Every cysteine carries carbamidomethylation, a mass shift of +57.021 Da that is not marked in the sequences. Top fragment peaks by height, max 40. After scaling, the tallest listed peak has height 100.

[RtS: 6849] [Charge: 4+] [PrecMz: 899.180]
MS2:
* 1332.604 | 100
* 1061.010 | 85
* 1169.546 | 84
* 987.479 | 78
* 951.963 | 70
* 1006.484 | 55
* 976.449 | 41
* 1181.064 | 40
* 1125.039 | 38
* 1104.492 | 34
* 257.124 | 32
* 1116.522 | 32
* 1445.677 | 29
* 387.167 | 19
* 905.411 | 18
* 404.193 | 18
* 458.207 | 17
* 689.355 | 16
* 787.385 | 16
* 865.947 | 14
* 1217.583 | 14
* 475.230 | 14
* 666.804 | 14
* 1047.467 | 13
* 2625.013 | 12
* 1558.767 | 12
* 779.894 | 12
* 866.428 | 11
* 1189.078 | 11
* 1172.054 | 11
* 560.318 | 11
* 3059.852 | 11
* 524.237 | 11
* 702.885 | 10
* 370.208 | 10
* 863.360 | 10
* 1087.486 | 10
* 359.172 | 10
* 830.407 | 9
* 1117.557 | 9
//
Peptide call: AAFNADTDGLAGIQQFAGDATLLYYTTDEAKEGR (confidence 0.99)
Mods: none
Intensity explained: 85%
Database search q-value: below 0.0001
Source protein: 1,4-dihydroxy-2-naphthoyl-CoA synthase (menB, P23966)
Organism: Bacillus subtilis
What each peak is: {"int. QQ": 257.124, "int. IQQ": 370.208, "b4-NH3": 387.167, "b4": 404.193, "b5-NH3": 458.207, "b5": 475.230, "y5": 560.318, "y11²⁺": 666.804, "y6": 689.355, "y13²⁺": 779.894, "y14²⁺": 830.407, "b9": 863.360, "y15²⁺": 865.947, "y17²⁺": 951.963, "b10": 976.449, "y18²⁺": 987.479, "y9": 1006.484, "b11": 1047.467, "y19²⁺": 1061.010, "b12-NH3": 1087.486, "b12": 1104.492, "y20-NH3²⁺": 1116.522, "y20²⁺": 1125.039, "y10": 1169.546, "y21²⁺": 1189.078, "b13": 1217.583, "y11": 1332.604, "y12": 1445.677, "y13": 1558.767}

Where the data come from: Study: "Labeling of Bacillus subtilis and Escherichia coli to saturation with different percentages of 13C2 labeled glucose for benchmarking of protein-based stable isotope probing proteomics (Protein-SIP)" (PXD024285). Species in the dataset: Escherichia coli and Bacillus subtilis subsp. subtilis 6051-HGW. Benchmark for protein-based stable isotope probing: Escherichia coli and Bacillus subtilis pure cultures were grown to saturation labeling with glucose in which 0 to 10% was replaced by single-carbon labeled 13C2 glucose (eight levels, triplicate cultures). Proteomes were measured to test algorithms estimating 13C content of peptides. Experimental condition: strain: ATCC 6051; material: cells; medium: Bacillus minimal medium with glucose; treatment: glucose-2-13C labeling; dose: 0% 13C2 glucose (natural abundance). The sample was digested using trypsin. Setup: Q Exactive Plus, HCD.